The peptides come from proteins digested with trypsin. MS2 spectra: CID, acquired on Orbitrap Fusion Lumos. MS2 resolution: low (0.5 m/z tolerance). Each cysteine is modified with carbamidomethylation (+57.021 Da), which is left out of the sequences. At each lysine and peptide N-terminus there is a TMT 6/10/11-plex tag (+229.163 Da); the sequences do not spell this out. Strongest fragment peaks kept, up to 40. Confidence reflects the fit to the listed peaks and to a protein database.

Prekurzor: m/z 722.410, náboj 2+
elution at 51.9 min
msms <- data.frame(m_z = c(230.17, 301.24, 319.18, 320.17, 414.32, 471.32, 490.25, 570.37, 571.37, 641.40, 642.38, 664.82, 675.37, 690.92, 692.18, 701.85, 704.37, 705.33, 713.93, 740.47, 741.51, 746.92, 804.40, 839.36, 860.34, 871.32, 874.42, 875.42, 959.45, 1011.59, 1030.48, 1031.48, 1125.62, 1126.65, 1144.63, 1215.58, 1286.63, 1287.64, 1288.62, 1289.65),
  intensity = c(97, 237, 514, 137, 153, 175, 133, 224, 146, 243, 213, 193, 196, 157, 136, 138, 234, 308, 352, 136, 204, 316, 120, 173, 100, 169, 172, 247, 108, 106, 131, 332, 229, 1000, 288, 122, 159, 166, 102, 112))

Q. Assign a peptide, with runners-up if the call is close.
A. {"ALGVAVGGGVDGSR": 0.99}

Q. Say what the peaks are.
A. y3 = 319.18, b5 = 641.40, b1 = 301.24, y8 = 704.37, b11 = 1125.62, b4 = 570.37, b3 = 471.32, y10 = 874.42, b2 = 414.32, b6 = 740.47, y12 = 1030.48

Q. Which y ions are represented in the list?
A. y3, y8, y10 and y12.

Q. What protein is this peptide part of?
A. Syntaxin-18 (STX18, Q9P2W9), residues 22 to 35.